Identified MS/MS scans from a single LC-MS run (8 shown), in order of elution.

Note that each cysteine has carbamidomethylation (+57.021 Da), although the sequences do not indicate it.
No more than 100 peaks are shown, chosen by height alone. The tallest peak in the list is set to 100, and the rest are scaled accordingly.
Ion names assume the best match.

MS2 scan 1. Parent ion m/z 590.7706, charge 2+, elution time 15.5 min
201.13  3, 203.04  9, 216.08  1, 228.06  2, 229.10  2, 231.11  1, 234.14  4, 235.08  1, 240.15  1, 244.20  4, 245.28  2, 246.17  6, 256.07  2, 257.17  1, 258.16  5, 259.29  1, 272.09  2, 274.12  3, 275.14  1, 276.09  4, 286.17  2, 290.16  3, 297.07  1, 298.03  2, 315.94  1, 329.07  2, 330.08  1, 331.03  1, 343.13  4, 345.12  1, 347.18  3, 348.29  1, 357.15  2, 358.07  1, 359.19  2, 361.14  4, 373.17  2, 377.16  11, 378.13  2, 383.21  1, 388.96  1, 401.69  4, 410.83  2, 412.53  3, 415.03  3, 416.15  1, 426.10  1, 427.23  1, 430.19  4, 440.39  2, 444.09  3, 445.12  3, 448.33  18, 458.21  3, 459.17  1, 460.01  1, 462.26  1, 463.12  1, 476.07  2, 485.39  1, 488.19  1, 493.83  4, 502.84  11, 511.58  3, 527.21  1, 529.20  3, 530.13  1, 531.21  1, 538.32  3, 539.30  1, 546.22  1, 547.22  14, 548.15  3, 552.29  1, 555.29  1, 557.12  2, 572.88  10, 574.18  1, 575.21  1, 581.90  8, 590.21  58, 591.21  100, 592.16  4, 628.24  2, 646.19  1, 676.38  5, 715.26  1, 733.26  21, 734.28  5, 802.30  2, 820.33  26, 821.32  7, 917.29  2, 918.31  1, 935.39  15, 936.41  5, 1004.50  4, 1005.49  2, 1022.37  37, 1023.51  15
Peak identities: y2+ = 276.09, y3+ = 377.16, y4+ = 448.33, y5+ = 547.22, y6+ = 676.38, y8+ = 820.33, y9+ = 935.39, y10+ = 1022.37, b3+ = 246.17, b4+ = 361.14, y2-H2O+ = 258.16, y3-H2O+ = 359.19, y8-H2O++ = 401.69, y10-H2O+ = 1004.50, y10-H2O++ = 502.84, b3-H2O+ = 228.06, b4-H2O+ = 343.13, b8+ or y7+ = 733.26, parent-H2O++ = 581.90, y3+ isotope = 378.13, y5+ isotope = 548.15, y8+ isotope = 821.32, y9+ isotope = 936.41, y10-H2O+ isotope = 1005.49, y10+ isotope = 1023.51
Hits:
  SASDSGEVATEK [99%]
Precursor mass error: +0.9 ppm | Backbone bonds with an ion: 8 of 11 | Observed mass: 1179.527 Da | Residues whose order the peaks leave open: S1-A2, S5-G6, E11-K12

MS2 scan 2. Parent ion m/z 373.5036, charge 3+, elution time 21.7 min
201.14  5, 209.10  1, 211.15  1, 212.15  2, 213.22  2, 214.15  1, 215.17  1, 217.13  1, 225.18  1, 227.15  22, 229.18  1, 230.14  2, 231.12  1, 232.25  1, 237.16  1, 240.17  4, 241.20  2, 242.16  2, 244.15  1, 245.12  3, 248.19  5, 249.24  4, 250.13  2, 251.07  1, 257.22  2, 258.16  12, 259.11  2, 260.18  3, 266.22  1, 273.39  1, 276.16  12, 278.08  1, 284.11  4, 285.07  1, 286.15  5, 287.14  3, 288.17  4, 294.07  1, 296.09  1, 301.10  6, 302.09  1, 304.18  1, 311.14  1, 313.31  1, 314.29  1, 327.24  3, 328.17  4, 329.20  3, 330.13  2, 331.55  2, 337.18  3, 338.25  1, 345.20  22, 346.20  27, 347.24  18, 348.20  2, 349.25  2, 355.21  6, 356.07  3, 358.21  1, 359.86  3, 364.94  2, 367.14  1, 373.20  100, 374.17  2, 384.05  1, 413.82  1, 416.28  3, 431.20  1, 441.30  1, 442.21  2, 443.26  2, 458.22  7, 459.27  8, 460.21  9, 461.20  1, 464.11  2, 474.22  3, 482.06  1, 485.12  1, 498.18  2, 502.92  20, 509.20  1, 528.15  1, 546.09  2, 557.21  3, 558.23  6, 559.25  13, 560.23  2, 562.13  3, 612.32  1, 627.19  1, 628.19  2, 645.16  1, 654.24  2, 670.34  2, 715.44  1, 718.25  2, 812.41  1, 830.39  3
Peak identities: y2+ = 284.11, y3+ = 431.20, y4+ = 562.13, y6+ = 718.25, y6++ = 359.86, y7++ = 416.28, y8++ = 474.22, b3+ = 288.17, b5+ = 458.22, b6+ = 557.21
Hits:
  DGDIGVMM(ox)HK [85%]
  anything else [15%]
Precursor mass error: -0.6 ppm | Backbone bonds with an ion: 7 of 9 | Observed mass: 1117.489 Da | Residues whose order the peaks leave open: D1-G2, H9-K10

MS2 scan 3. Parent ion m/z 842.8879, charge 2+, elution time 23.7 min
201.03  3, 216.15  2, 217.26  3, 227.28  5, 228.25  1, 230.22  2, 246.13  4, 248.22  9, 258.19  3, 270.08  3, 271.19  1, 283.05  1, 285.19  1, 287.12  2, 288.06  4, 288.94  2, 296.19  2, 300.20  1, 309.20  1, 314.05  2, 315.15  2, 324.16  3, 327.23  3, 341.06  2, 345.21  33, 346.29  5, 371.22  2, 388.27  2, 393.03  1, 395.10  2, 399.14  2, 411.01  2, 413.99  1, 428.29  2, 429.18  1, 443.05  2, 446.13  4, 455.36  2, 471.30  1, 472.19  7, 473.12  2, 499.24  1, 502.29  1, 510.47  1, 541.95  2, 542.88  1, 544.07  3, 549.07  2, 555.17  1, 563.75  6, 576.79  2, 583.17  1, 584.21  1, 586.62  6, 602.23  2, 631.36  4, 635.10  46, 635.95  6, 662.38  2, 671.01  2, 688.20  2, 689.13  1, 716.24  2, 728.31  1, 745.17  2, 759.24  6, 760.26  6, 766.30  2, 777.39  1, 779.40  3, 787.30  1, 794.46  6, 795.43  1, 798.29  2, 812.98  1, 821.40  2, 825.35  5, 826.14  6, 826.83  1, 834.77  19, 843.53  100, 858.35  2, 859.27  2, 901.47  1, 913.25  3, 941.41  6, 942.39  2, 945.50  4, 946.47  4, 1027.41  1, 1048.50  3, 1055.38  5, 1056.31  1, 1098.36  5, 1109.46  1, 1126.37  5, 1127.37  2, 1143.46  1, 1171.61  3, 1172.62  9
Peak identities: y2+ = 246.13, y4+ = 472.19, y6+ = 688.20, y7+ = 759.24, y8+ = 858.35, y9+ = 945.50, y11+ = 1171.61, y11++ = 586.62, y12++ = 635.10, b2+ = 201.03, b3+ = 288.06, b3-H2O+ = 270.08, b4-H2O+ = 399.14, parent-NH3++ = 834.77, y4+ isotope = 473.12, y6+ isotope = 689.13
Hits:
  AESEPPESVASEPEAR [99%]
Precursor mass error: +1.5 ppm | Backbone bonds with an ion: 10 of 15 | Observed mass: 1683.761 Da | Residues whose order the peaks leave open: A1-E2, P6-E7, S11-E12, P13-E14, A15-R16

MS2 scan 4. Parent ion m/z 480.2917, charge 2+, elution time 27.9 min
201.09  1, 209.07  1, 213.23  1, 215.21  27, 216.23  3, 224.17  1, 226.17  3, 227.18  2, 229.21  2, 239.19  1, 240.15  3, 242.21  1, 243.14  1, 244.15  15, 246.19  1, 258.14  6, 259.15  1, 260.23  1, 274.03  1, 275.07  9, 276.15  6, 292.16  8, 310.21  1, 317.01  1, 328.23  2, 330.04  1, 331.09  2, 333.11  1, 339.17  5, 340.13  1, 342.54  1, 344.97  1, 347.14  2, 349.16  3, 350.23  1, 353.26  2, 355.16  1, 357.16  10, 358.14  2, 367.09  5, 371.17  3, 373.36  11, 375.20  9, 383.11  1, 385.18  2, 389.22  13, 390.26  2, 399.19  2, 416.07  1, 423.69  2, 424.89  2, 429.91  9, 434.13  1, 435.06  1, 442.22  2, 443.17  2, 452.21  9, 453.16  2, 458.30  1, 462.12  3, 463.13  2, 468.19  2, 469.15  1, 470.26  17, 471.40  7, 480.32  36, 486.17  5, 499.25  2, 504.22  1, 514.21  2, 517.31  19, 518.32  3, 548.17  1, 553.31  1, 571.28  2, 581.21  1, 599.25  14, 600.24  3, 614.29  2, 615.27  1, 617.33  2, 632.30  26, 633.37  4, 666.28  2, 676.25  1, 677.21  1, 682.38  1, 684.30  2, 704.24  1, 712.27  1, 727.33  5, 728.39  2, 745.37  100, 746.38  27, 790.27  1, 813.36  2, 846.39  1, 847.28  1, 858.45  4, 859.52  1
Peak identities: y2+ = 276.15, y3+ = 389.22, y4+ = 517.31, y5+ = 632.30, y6+ = 745.37, y6++ = 373.36, y7+ = 858.45, y7++ = 429.91, b2+ = 215.21, b5+ = 571.28, b6+ = 684.30, y2-H2O+ = 258.14, y3-H2O+ = 371.17, y4-H2O+ = 499.25, y5-H2O+ = 614.29, y6-H2O+ = 727.33, y3+ isotope = 390.26, y4+ isotope = 518.32, y5+ isotope = 633.37, y6+ isotope = 746.38, y7+ isotope = 859.52
Hits:
  TIIDKLEK [99%]
Precursor mass error: -1.1 ppm | Backbone bonds with an ion: 6 of 7 | Observed mass: 958.569 Da | Residues whose order the peaks leave open: E7-K8

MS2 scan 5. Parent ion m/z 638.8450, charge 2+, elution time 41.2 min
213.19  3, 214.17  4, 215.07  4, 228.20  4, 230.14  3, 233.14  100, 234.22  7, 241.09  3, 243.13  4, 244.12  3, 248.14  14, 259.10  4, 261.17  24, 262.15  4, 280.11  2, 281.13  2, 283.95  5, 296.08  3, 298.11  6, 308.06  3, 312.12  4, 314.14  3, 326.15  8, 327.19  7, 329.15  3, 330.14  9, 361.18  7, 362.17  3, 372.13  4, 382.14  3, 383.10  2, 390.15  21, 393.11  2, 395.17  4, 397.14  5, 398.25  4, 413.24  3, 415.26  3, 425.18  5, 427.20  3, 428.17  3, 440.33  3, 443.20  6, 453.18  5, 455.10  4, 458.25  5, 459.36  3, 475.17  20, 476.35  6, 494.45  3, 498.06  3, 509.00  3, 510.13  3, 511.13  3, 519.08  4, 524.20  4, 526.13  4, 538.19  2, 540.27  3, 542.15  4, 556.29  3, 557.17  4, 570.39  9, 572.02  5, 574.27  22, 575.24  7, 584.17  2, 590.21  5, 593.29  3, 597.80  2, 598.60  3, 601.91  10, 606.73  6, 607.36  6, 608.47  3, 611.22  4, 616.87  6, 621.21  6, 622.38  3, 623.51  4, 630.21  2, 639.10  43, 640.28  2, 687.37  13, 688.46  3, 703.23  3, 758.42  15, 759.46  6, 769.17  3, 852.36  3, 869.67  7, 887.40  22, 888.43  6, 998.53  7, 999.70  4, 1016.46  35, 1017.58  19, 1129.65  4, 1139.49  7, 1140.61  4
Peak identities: y2+ = 248.14, y3+ = 361.18, y4+ = 475.17, y5+ = 574.27, y6+ = 687.37, y7+ = 758.42, y8+ = 887.40, y9+ = 1016.46, y10+ = 1129.65, b2+ = 261.17, b3+ = 390.15, b4+ = 519.08, b5+ = 590.21, b6+ = 703.23, y4-NH3+ = 458.25, y9-H2O+ = 998.53, b2-H2O+ = 243.13, b3-H2O+ = 372.13, a2+ = 233.14, y4+ isotope = 476.35, y5+ isotope = 575.24, y6+ isotope = 688.46, y7+ isotope = 759.46, y9-H2O+ isotope = 999.70, y9+ isotope = 1017.58
Hits:
  M(ox)IEEAIVNLTK [99%]
Precursor mass error: +0.8 ppm | Backbone bonds with an ion: 9 of 10 | Observed mass: 1275.675 Da | Residues whose order the peaks leave open: T10-K11

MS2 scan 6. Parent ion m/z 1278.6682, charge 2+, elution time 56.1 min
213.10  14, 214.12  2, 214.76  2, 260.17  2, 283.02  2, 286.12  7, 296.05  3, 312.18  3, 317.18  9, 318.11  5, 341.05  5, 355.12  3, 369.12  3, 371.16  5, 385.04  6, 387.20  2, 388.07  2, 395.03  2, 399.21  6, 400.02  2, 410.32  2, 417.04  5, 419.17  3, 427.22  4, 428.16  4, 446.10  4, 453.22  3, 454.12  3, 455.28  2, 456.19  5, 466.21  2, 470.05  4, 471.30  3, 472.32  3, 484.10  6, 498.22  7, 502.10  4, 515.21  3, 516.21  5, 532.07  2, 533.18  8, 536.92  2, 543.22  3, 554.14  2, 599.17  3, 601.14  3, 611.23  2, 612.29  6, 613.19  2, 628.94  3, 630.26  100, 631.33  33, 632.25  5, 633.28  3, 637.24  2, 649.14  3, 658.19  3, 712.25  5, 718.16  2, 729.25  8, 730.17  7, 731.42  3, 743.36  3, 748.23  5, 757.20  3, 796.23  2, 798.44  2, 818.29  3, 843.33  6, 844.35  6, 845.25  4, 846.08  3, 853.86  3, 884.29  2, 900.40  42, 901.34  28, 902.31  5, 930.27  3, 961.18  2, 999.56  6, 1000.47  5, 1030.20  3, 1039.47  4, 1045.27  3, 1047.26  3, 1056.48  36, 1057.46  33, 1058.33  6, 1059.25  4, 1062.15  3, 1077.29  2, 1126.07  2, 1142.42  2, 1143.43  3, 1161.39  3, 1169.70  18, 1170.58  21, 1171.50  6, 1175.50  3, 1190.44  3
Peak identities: y2+ = 260.17, y3+ = 317.18, y4+ = 446.10, y5+ = 533.18, y6+ = 630.26, y7+ = 729.25, y8+ = 843.33, y9+ = 900.40, y10+ = 999.56, y11+ = 1056.48, y12+ = 1169.70, b2+ = 213.10, b3+ = 312.18, b4+ = 369.12, b5+ = 498.22, y5-H2O+ = 515.21, y5-NH3+ = 516.21, y11-NH3+ = 1039.47, b6-H2O+ = 611.23, b11-H2O+ = 1142.42, y6+ isotope = 631.33, y9+ isotope = 901.34, y10+ isotope = 1000.47
Hits:
  VIVGEMTDDSLNIIGVGNVPSEGLK [99%]
Precursor mass error: +2.6 ppm | Backbone bonds with an ion: 15 of 24 | Observed mass: 2555.322 Da | Residues whose order the peaks leave open: V1-I2, M6-I13, L24-K25

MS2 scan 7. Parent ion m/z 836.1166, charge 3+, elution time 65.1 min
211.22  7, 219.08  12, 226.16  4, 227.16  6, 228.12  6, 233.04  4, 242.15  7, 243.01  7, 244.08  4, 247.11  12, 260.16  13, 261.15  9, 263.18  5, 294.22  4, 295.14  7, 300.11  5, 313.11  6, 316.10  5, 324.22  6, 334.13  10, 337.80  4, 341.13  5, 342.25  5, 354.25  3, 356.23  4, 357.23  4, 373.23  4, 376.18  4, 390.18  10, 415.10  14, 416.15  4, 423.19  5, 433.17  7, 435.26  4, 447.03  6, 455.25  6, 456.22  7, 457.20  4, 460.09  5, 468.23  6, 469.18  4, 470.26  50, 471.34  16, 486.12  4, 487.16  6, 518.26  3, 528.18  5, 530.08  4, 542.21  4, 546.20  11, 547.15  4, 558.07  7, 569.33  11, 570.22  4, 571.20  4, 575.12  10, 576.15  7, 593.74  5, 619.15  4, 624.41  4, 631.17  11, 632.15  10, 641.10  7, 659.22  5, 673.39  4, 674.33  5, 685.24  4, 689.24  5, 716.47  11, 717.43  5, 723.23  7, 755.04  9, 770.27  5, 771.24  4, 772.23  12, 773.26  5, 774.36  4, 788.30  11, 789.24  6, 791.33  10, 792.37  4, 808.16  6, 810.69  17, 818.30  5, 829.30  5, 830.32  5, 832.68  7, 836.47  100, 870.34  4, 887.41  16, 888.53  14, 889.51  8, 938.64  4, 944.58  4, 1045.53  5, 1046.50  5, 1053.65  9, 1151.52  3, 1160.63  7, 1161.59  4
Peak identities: y2+ = 260.16, y3+ = 373.23, y4+ = 470.26, y5+ = 569.33, y6+ = 716.47, y8+ = 944.58, y9+ = 1045.53, y10+ = 1160.63, y14++ = 810.69, b2+ = 247.11, b3+ = 334.13, b4+ = 433.17, b5+ = 546.20, b6+ = 674.33, b7+ = 788.30, b8+ = 887.41, y2-H2O+ = 242.15, y3-NH3+ = 356.23, b3-H2O+ = 316.10, b4-H2O+ = 415.10, b8-NH3+ = 870.34, a2+ = 219.08, a5+ = 518.26, b4-H2O+ isotope = 416.15, y4+ isotope = 471.34, b5+ isotope = 547.15, y5+ isotope = 570.22, y6+ isotope = 717.43, b7+ isotope = 789.24, y10+ isotope = 1161.59
Hits:
  M(ox)VSVIQNVPTNFDTDLFVPIIK [99%]
Precursor mass error: +3.6 ppm | Backbone bonds with an ion: 15 of 21 | Observed mass: 2505.328 Da | Residues whose order the peaks leave open: M1-V2, P9-F12, D15-L16, I21-K22

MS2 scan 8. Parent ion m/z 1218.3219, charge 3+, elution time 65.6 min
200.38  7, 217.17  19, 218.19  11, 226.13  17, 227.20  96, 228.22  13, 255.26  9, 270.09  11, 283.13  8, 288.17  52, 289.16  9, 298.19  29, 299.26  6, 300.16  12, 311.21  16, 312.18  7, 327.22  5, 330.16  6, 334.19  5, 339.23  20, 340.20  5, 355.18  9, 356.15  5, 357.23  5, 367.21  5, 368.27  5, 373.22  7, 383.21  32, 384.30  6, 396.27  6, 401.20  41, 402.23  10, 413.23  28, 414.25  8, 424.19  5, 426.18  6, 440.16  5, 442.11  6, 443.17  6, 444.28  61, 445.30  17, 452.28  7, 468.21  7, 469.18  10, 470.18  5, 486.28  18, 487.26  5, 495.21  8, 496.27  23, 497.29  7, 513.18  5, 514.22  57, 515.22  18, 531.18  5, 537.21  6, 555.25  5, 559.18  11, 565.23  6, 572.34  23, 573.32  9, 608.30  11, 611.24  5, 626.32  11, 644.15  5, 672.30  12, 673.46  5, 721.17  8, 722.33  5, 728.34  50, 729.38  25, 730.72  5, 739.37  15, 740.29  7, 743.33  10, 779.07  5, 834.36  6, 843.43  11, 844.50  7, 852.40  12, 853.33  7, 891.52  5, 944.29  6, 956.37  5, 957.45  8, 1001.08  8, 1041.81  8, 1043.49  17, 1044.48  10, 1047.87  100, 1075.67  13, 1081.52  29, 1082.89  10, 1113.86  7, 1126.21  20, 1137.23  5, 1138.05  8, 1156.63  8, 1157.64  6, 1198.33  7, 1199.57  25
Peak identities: y4+ = 444.28, y5+ = 572.34, y7+ = 728.34, y8+ = 843.43, y10+ = 1043.49, y11+ = 1156.63, y22++ = 1199.57, b2+ = 227.20, b3+ = 298.19, b4+ = 413.23, b5+ = 514.22, b6+ = 611.24, b8+ = 739.37, b9+ = 852.40, y3-NH3+ = 330.16, y4-H2O+ = 426.18, y5-NH3+ = 555.25, b5-H2O+ = 496.27, b10-H2O+ = 891.52, a5+ = 486.28, b4+ isotope = 414.25, y4+ isotope = 445.30, b5-H2O+ isotope = 497.29, b5+ isotope = 515.22, y5+ isotope = 573.32, y7+ isotope = 729.38, b8+ isotope = 740.29, y8+ isotope = 844.50, b9+ isotope = 853.33, y10+ isotope = 1044.48
Hits:
  IIADTPGAIGYLAFSYLTDDKVTALSIDGVKPEAK [99%]
Precursor mass error: +4.1 ppm | Backbone bonds with an ion: 14 of 34 | Observed mass: 3651.944 Da | Residues whose order the peaks leave open: G7-A8, G10-A13, F14-A24, S26-I27, G29-V30, P32-K35

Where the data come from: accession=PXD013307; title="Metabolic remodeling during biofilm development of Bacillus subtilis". Material from Bacillus subtilis subsp. subtilis NCIB 3610 = ATCC 6051 = DSM 10 was analysed. The sample: strain: NCIB 3610; material: pellicle biofilm cells; time: 32 h. The protein sample was treated with trypsin for digestion. Ions fragmented via HCD. Low-resolution MS/MS; allow 0.5 m/z on fragment masses.